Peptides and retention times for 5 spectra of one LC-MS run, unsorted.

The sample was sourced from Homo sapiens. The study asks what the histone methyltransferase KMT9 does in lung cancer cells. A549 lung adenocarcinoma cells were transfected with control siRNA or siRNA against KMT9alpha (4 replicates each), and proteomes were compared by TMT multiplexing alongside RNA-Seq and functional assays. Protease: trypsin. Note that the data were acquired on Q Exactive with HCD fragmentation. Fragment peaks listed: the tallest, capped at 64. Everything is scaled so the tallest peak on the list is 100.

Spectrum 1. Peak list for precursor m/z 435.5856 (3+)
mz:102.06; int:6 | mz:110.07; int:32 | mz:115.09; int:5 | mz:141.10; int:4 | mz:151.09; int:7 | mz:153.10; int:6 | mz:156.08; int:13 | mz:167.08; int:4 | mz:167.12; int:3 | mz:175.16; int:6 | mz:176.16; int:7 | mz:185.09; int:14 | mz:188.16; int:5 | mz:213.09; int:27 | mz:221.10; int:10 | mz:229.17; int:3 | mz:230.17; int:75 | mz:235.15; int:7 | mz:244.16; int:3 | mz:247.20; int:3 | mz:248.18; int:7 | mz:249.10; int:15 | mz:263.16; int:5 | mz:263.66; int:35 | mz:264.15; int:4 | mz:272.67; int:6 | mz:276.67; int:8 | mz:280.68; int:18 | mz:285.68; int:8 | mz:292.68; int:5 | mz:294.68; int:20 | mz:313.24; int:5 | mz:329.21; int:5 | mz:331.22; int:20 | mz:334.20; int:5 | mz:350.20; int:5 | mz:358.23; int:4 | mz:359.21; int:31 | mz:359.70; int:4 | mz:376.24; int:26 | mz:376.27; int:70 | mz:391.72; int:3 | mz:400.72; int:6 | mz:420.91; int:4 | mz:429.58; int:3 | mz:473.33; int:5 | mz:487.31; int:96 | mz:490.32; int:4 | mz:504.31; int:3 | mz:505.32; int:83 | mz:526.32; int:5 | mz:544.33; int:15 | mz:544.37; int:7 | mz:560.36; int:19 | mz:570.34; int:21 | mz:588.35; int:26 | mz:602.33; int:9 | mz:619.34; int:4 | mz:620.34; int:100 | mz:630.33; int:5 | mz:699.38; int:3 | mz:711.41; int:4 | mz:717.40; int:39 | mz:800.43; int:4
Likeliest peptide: EK[TMT6plex]TPDEK[TMT6plex], 0.95
What each peak is:
376.27 y1
505.32 y2
620.34 y3
717.40 y4
487.31 b2
244.16 b2++
588.35 b3
294.68 b3++
800.43 b5
400.72 b5++
602.33 y3-H2O
699.38 y4-H2O
350.20 y4-H2O++
235.15 b2-H2O++
570.34 b3-H2O
285.68 b3-H2O++
334.20 b4-H2O++
391.72 b5-H2O++
102.06 a1
560.36 a3
429.58 p-H2O+++
185.09 internal-PD-CO
213.09 internal-PD
230.17 cleaved tag
Recorded at 12.9 min

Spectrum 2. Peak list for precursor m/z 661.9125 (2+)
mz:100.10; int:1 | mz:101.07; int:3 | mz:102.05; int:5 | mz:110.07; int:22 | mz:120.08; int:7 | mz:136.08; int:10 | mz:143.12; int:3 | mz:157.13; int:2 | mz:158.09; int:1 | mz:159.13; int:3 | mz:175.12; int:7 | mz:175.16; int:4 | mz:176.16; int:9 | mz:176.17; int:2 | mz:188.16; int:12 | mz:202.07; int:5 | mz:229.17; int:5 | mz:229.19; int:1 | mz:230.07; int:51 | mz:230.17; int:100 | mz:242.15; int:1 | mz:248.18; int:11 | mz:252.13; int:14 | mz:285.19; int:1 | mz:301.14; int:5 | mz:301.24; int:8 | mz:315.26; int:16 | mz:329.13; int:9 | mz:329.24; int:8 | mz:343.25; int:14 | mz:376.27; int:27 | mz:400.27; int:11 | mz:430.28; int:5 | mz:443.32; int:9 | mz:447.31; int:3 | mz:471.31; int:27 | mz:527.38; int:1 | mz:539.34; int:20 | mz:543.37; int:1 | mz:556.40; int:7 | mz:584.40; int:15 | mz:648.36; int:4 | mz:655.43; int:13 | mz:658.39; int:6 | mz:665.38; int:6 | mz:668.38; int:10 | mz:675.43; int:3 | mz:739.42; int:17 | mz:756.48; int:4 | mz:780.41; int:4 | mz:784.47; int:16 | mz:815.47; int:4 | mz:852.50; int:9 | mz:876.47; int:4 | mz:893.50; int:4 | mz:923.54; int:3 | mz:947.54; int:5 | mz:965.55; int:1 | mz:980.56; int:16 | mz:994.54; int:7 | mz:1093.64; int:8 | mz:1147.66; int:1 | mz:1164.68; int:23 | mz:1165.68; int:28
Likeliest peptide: [TMT6plex]-LGAIAEYK[TMT6plex], 0.90
What each peak is:
376.27 y1
539.34 y2
668.38 y3
739.42 y4
852.50 y5
923.54 y6
980.56 y7
343.25 b1
400.27 b2
471.31 b3
584.40 b4
655.43 b5
784.47 b6
947.54 b7
315.26 a1
443.32 a3
556.40 a4
756.48 a6
242.15 internal-GAI
102.05 immonium E
136.08 immonium Y
230.17 cleaved tag
Recorded at 47.0 min

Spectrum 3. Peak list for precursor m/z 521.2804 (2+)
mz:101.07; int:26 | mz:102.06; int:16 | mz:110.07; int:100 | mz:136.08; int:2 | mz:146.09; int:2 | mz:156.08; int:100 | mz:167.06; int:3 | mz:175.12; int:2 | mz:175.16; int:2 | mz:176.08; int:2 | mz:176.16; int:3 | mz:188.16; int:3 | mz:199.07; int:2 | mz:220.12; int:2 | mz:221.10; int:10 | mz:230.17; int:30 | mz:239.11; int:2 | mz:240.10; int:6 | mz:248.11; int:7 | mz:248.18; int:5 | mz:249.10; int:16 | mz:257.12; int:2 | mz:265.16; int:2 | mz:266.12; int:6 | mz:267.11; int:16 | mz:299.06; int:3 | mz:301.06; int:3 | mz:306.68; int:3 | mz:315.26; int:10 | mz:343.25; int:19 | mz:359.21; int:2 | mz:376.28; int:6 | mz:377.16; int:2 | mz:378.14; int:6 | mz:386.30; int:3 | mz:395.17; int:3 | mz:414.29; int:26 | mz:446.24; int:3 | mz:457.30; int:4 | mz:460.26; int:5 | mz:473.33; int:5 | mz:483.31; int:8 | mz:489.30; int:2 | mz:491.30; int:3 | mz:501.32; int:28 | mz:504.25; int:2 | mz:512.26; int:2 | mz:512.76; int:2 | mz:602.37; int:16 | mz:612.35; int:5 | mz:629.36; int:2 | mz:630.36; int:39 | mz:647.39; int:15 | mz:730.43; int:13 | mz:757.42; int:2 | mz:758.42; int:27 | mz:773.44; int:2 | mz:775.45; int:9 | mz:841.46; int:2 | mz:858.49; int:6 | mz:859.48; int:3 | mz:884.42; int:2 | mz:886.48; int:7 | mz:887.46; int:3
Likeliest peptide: [TMT6plex]-LASEQQH, 0.98
What each peak is:
156.08 y1
343.25 b1
414.29 b2
501.32 b3
630.36 b4
758.42 b5
886.48 b6
266.12 y2-H2O
267.11 y2-NH3
395.17 y3-NH3
483.31 b3-H2O
612.35 b4-H2O
315.26 a1
386.30 a2
473.33 a3
602.37 a4
730.43 a5
858.49 a6
512.76 p-NH3++
257.12 internal-QQ
101.07 immonium Q
102.06 immonium E
110.07 immonium H
230.17 cleaved tag
Recorded at 15.3 min

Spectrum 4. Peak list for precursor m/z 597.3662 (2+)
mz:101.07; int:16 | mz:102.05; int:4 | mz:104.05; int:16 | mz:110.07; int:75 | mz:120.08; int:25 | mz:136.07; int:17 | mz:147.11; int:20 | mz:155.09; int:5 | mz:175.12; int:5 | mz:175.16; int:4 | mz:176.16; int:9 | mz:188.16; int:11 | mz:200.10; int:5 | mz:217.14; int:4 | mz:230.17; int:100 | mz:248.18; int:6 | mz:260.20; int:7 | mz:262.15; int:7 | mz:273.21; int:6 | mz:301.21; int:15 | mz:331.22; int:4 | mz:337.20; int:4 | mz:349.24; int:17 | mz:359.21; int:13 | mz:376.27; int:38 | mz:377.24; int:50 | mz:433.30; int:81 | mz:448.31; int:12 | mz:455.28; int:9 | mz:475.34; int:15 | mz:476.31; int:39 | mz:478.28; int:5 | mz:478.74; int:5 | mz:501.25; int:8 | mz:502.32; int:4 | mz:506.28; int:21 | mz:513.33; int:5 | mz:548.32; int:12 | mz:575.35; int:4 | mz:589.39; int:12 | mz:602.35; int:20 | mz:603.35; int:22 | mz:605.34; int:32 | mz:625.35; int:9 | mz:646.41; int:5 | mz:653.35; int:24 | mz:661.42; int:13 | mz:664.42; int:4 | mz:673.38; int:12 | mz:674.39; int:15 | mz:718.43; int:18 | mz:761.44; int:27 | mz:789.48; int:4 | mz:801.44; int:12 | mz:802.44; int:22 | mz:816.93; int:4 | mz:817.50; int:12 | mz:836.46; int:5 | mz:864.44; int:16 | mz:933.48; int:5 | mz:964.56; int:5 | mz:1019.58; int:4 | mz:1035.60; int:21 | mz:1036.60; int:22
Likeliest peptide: [TMT6plex]-FVIGN[Deamidated]GK[TMT6plex], 0.99
What each peak is:
376.27 y1
433.30 y2
548.32 y3
605.34 y4
718.43 y5
817.50 y6
377.24 b1
476.31 b2
589.39 b3
646.41 b4
761.44 b5
349.24 a1
448.31 a2
120.08 immonium F
230.17 cleaved tag
Recorded at 46.0 min

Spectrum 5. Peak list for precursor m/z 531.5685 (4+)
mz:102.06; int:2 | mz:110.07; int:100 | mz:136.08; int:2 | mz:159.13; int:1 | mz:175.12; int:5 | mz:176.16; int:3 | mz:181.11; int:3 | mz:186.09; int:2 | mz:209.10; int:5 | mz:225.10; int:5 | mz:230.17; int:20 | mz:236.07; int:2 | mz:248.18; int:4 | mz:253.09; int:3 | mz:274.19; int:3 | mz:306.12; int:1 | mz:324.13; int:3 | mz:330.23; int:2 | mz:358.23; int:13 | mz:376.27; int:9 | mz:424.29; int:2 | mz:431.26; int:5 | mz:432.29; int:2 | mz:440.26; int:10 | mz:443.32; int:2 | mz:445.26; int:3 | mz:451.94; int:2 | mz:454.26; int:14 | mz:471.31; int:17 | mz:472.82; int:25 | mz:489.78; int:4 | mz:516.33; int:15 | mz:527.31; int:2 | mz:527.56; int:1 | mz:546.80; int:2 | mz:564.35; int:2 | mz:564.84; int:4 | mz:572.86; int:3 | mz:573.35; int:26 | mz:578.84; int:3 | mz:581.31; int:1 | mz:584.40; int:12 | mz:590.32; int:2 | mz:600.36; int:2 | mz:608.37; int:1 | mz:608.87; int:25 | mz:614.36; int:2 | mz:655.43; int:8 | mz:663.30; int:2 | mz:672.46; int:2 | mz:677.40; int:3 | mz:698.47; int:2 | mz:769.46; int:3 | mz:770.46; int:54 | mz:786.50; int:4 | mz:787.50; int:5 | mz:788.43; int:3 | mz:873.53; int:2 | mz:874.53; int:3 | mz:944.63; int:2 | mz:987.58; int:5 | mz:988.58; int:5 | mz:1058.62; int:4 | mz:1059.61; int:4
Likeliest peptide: [TMT6plex]-QLLADHANSPNK[TMT6plex]K[TMT6plex], 0.99
What each peak is:
376.27 y1
424.29 y3++
944.63 y4
472.82 y4++
516.33 y5++
573.35 y6++
608.87 y7++
677.40 y8++
451.94 y8+++
358.23 b1
471.31 b2
584.40 b3
655.43 b4
770.46 b5
454.26 b6++
489.78 b7++
546.80 b8++
590.32 b9++
564.35 y6-H2O++
564.84 y6-NH3++
600.36 y7-NH3++
445.26 b6-H2O++
581.31 b9-H2O++
330.23 a1
443.32 a2
527.31 p-NH3++++
181.11 internal-HA-CO
186.09 internal-AN
209.10 internal-HA
225.10 internal-DH-CO
253.09 internal-DH
324.13 internal-ADH
110.07 immonium H
230.17 cleaved tag
527.56 p-NH3++++ isotope
Recorded at 25.6 min